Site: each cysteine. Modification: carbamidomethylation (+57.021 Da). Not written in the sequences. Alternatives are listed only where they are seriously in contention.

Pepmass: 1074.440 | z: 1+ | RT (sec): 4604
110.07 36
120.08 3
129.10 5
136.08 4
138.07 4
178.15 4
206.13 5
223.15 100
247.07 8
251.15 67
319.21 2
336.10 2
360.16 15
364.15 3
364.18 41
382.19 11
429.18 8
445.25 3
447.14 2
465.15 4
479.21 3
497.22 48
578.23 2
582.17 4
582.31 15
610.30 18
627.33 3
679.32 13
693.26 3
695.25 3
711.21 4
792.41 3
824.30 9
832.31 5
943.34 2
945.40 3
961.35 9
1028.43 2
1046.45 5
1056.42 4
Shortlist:
1) LHMDSDDEI 0.99
PTMs: none
Share of listed intensity explained: 63%
Cleavages seen: 5 of 8
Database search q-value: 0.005
Measured neutral mass: 1073.433 Da
Peaks accounted for: y5 = 578.23, y6 = 693.26, y7 = 824.30, y8 = 961.35, b2 = 251.15, b3 = 382.19, b4 = 497.22, b8 = 943.34, b4-H2O = 479.21, a2 = 223.15, parent-H2O = 1056.42, int. MD = 247.07, int. SDDE = 447.14, H immonium = 110.07

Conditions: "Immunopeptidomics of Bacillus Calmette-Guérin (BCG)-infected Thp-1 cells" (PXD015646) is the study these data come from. Recorded for this sample: organism: Homo sapiens infected with Mycobacterium bovis BCG; strain: THP-1; material: macrophage-like cells (PMA-differentiated); treatment: infection with BCG-GFP; extract: HLA class I-bound peptides (W6/32 immunoprecipitation); fraction: pooled odd HPLC fractions. The experiment did not involve protease digestion of the sample. Acquired on Orbitrap Fusion Lumos.